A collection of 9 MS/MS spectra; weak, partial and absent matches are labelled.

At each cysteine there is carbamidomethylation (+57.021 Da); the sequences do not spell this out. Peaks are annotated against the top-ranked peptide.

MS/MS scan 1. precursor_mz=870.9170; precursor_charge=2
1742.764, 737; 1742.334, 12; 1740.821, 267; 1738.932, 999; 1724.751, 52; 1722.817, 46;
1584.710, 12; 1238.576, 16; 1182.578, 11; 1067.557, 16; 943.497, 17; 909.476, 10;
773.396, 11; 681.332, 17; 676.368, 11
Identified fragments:
y6: 909.476
y8: 1067.557
y9: 1182.578
p: 1740.821
Hits:
* GGAGTSQDGTTK[hydroxyisobutyryl]NWFK [30%]
* GGAGTSQDGTTKNWFK[hydroxyisobutyryl] [5%]
* anything else [65%]
The site of the modification is ambiguous.

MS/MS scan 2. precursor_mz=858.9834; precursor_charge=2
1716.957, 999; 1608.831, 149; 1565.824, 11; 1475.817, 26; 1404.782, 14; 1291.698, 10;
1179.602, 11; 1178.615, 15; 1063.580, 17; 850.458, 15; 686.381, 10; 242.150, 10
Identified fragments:
y6: 686.381
y8: 1063.580
y9: 1178.615
y10: 1291.698
y11: 1404.782
y12: 1475.817
b2: 242.150
p-NH3^2: 850.458
p: 1716.957
Hits:
* IQALLDK[hydroxyisobutyryl]YNAEKPK [35%]
* anything else [65%]

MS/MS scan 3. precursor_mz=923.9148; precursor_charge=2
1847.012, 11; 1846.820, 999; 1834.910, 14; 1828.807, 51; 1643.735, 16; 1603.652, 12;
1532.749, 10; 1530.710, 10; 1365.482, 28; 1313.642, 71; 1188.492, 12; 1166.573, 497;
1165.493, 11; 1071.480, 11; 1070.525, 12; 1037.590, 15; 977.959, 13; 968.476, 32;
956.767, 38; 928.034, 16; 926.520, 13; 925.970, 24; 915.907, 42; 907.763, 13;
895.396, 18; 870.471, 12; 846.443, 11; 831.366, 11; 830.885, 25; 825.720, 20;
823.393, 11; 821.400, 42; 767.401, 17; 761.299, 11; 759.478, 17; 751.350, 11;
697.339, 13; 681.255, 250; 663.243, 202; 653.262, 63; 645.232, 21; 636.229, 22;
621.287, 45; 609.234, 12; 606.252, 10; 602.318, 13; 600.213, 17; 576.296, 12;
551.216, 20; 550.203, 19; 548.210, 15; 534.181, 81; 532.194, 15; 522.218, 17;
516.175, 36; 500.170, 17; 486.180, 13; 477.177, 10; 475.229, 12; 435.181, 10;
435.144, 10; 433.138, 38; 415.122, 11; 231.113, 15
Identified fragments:
y5: 621.287
y6: 821.400
y7: 968.476
y9: 1166.573
y10: 1313.642
y13^2: 830.885
y14^2: 895.396
b4: 433.138
b5: 534.181
b6: 681.255
b13: 1603.652
y13-NH3: 1643.735
b4-H2O: 415.122
b5-H2O: 516.175
b6-H2O: 663.243
a6: 653.262
p: 1846.820
Hits:
* GEMDTFPTFK[Lactyl]FDDPK [85%]
* anything else [15%]
Modified residues: lactylation on K10 | Mass error: +1.0 ppm | Share of listed intensity explained: 76% | Cleavages seen: 9 of 14

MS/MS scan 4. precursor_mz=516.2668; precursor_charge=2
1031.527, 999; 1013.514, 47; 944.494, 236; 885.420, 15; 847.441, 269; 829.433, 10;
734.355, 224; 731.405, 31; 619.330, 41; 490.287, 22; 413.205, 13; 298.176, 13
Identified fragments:
y3: 490.287
y4: 619.330
y5: 734.355
y6: 847.441
y7: 944.494
b3: 298.176
b4: 413.205
b7: 885.420
y6-H2O: 829.433
p: 1031.527
Hits:
* SPLDEK[hydroxyisobutyryl]EK [85%]
* anything else [15%]
Modified residues: hydroxyisobutyrylation on K6 | Mass error: +0.8 ppm | Share of listed intensity explained: 96% | Cleavages seen: 6 of 7

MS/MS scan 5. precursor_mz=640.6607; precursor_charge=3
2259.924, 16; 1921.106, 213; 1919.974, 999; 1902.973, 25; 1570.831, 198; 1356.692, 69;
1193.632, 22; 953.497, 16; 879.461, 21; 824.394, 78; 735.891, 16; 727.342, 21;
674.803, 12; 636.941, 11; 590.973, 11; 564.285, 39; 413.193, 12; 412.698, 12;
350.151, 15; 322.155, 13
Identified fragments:
y6: 824.394
y6^2: 412.698
y10: 1356.692
y11: 1570.831
b2: 350.151
b3: 564.285
b4: 727.342
b8: 1193.632
a2: 322.155
p: 1919.974
Hits:
* YWK[hydroxyisobutyryl]YIQKPEEFFR [40%]
* anything else [60%]

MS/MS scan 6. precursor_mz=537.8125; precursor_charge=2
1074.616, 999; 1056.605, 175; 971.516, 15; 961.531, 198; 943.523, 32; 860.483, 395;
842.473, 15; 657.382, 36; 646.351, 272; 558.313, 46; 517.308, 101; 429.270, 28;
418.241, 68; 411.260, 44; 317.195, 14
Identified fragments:
y3: 317.195
y4: 418.241
y5: 517.308
y6: 646.351
y7: 860.483
y8: 961.531
b3: 429.270
b4: 558.313
b5: 657.382
y7-H2O: 842.473
y8-H2O: 943.523
b3-H2O: 411.260
p: 1074.616
Hits:
* LTK[hydroxyisobutyryl]EVTAAR [90%]
Modified residues: hydroxyisobutyrylation on K3 | Mass error: +2.2 ppm | Share of listed intensity explained: 92% | Cleavages seen: 6 of 8

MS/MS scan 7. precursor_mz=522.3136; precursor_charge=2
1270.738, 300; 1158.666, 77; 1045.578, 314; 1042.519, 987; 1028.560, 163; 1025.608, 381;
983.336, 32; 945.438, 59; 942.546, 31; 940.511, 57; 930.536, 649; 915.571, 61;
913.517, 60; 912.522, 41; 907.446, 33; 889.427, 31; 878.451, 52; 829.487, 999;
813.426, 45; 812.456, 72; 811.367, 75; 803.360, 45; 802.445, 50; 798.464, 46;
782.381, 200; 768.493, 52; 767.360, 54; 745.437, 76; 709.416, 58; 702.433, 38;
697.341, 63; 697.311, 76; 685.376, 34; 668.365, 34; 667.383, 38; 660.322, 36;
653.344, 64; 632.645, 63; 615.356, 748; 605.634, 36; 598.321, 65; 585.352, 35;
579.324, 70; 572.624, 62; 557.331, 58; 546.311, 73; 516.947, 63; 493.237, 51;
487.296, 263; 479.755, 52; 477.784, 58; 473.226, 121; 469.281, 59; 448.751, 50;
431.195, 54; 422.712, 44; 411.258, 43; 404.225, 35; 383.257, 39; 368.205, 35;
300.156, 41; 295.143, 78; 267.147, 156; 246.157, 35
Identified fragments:
y2: 246.157
y4: 487.296
y5: 615.356
y6: 829.487
y7: 930.536
b4: 557.331
b5: 685.376
b6: 798.464
y5-NH3: 598.321
y6-NH3: 812.456
y7-H2O: 912.522
y7-NH3: 913.517
b3-H2O: 411.258
b5-H2O: 667.383
b5-NH3: 668.365
Hits:
* LTK[hydroxyisobutyryl]QQIAR [90%]
Modified residues: hydroxyisobutyrylation on K3 | Mass error: -0.8 ppm | Share of listed intensity explained: 40% | Cleavages seen: 6 of 7

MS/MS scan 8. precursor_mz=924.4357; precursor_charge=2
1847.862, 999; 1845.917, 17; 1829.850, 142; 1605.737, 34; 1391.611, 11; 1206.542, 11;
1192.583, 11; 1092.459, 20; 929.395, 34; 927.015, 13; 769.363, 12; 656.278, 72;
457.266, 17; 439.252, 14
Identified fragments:
y5: 656.278
y6: 769.363
y7: 929.395
y8: 1092.459
y11: 1391.611
y12: 1605.737
b3: 457.266
b9: 1192.583
b3-H2O: 439.252
p: 1847.862
Hits:
* ELK[hydroxyisobutyryl]GELYCLPCHDK [40%]
* anything else [60%]

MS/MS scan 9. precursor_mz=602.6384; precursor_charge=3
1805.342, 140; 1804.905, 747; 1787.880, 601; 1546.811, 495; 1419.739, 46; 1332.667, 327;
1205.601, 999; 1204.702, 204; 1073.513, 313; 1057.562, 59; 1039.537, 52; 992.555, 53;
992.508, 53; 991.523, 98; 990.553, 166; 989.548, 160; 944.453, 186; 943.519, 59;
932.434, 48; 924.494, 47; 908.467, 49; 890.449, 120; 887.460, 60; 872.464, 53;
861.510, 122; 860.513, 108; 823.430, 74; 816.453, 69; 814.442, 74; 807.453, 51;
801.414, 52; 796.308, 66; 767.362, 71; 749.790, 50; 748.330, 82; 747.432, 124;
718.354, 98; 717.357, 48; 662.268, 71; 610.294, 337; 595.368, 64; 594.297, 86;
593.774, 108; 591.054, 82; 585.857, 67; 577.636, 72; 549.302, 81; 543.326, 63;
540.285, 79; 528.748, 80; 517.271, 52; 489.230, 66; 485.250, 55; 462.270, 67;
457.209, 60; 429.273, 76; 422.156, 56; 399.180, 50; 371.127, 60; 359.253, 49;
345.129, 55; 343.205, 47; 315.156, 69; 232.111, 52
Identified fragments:
y8: 944.453
y10^2: 610.294
y11: 1332.667
y12: 1546.811
y13^2: 823.430
y13-H2O^2: 814.442
b3-NH3: 457.209
b5-NH3: 717.357
a2: 232.111
Hits:
* CVK[hydroxyisobutyryl]IFQGNVHNFEK [40%]
* anything else [60%]

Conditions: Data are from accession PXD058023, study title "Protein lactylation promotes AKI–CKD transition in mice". Sampled organism(s): Mus musculus. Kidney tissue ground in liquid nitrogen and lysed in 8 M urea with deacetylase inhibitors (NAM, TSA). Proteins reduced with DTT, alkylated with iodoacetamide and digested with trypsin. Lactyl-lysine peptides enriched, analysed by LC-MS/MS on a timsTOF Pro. Cleaved with trypsin. These spectra were measured on timsTOF Pro. Processing: isotope clusters collapsed and converted to charge 1; other peaks left as measured.